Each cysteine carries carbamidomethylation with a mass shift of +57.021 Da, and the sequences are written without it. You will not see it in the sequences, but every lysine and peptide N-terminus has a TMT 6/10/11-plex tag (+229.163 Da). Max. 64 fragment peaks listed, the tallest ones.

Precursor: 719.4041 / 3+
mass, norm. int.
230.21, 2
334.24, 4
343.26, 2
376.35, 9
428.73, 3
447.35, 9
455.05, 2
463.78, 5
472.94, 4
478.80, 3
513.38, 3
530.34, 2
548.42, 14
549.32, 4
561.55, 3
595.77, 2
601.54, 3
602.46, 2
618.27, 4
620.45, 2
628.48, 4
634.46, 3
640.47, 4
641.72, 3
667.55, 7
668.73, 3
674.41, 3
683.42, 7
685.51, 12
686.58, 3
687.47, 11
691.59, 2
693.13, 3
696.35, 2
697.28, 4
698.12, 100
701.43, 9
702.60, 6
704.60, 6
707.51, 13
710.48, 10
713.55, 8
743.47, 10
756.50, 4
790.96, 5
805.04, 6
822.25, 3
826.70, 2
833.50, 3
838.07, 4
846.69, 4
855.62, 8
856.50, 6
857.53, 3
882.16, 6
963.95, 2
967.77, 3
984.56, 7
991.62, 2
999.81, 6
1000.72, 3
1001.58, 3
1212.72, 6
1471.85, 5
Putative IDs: {"GILDDLQLDSTAHTAK": 0.99}
Mods: only the fixed ones; Mass error: +0.7 ppm; Explained intensity: 31%; Backbone bonds with an ion: 10 of 15; Protein match: Centrosome-associated protein 350 (CEP350, Q5VT06); Location: 530-545; Taxon: Homo sapiens
Matched peaks: 376.35: y1 +K, 447.35: y2 +A, 548.42: y3 +T, 685.51: y4 +H, 343.26: y4(2+), 756.50: y5 +A, 472.94: y7(2+) +ST, 707.51: y11(2+), 513.38: b3 +GIL, 628.48: b4 +D, 743.47: b5 +D, 984.56: b7 +LQ, 1212.72: b9 +LD, 1471.85: b12 +STA, 805.04: b13(2+) +H, 855.62: b14(2+) +T, 667.55: y4-H2O, 668.73: y4-H2O M+1, 686.58: y4 M+1

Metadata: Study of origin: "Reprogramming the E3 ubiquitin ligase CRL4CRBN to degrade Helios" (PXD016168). Sample source (organism): Homo sapiens. Recorded for this sample: run type: fraction series; strain: Jurkat; material: cells; health: T-cell acute lymphoblastic leukemia cell line; time: 4 hours; tmt channels: vehicle (DMSO) x3, ALV1 1 µM, ALV2 1 µM; fraction: 10. Protease for the digest: trypsin. For these measurements the instrument was Orbitrap Fusion Lumos and fragmentation was done by CID. Fragments were measured at unit resolution, so match them within 0.5 m/z.